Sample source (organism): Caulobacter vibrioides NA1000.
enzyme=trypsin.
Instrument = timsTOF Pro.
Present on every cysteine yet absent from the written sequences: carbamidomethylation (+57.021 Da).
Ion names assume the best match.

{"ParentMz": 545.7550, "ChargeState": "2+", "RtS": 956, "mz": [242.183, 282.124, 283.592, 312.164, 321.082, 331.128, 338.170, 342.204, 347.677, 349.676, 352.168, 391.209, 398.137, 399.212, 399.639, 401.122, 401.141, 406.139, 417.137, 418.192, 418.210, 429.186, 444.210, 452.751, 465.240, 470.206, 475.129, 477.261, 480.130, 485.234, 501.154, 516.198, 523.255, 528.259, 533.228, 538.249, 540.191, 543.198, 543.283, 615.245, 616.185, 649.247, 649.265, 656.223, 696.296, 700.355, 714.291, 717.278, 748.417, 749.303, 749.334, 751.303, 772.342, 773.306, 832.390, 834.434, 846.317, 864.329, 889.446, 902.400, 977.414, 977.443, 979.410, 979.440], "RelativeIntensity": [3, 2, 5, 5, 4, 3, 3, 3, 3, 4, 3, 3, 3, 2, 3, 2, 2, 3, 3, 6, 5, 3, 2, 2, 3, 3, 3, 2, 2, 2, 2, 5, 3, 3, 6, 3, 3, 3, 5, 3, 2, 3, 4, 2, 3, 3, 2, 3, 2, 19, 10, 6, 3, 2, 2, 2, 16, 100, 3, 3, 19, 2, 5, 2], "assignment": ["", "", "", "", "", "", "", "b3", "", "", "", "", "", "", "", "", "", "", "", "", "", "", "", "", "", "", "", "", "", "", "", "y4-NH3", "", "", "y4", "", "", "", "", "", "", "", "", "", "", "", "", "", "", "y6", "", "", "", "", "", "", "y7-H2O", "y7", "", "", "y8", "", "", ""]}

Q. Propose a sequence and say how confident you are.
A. IIDTDDNER
Chance of being right: 0.99

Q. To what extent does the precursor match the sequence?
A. A theoretical m/z of 545.7542 puts the error at +1.5 ppm.

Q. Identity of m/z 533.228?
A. Ion y4 is the peak at m/z 533.228: the last 4 residues (DNER), charge 1+.

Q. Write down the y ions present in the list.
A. y4, y6, y7 and y8.

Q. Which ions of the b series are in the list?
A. b3.